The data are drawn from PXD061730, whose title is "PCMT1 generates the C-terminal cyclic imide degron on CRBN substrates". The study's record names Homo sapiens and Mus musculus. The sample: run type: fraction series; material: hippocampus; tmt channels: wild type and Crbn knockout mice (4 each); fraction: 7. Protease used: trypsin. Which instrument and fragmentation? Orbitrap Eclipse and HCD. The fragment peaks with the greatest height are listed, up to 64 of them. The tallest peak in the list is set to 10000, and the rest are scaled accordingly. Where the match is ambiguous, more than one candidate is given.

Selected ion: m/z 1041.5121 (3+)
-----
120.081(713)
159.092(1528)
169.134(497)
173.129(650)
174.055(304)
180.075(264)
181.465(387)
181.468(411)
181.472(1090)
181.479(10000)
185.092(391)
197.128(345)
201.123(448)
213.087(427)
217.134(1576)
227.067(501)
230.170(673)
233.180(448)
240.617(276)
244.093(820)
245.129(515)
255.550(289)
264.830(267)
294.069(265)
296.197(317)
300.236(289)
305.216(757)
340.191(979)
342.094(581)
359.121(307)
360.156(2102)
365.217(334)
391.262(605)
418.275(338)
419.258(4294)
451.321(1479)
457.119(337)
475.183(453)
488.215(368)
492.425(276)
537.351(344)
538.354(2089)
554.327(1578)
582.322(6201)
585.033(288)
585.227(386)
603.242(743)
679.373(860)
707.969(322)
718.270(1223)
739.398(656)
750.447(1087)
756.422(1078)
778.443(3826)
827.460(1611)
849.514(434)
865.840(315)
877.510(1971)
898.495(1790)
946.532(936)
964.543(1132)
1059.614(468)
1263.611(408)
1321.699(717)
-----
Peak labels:
* 120.081 = imm. F
* 159.092 = imm. W
* 169.134 = int. PV-CO
* 173.129 = int. SI-CO
* 185.092 = int. DP-CO
* 197.128 = int. PV
* 201.123 = int. SI
* 213.087 = int. DP
* 217.134 = int. PF-CO
* 244.093 = int. DQ
* 245.129 = int. PF
* 296.197 = int. PVV
* 305.216 = intact tag
* 359.121 = int. DQD
* 360.156 = int. DPF
* 391.262 = a1
* 419.258 = b1
* 451.321 = y1
* 475.183 = int. DPFD
* 488.215 = int. PFDQ
* 538.354 = y2
* 554.327 = a2
* 582.322 = b2
* 603.242 = int. PFDQD
* 679.373 = b3
* 718.270 = int. PFDQDD
* 739.398 = y3-NH3
* 750.447 = a4
* 756.422 = y3
* 778.443 = b4
* 827.460 = y4
* 849.514 = a5
* 877.510 = b5
* 898.495 = y5
* 946.532 = b6-H2O
* 964.543 = b6
* 1059.614 = b7-H2O
* 1321.699 = b9
Match: (+304.21)-NYPVVSIEDPFDQDDWAAW(+31.99)SK(+304.21) - 0.90
Modified residues: a TMTpro tag on the N-terminus, dioxidation on W19 and a TMTpro tag on K21
Monoisotopic mass: 3121.5166 Da
Error: -0.7 ppm
Matched intensity: 70%
Bond coverage: 12 of 20
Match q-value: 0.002
From protein: Gamma-enolase (Eno2, P17183)
Protein positions: 286-306
Species: Mus musculus
Neutral mass: 3121.514 Da
Residues the ladder does not order: I7-D9, P10-W16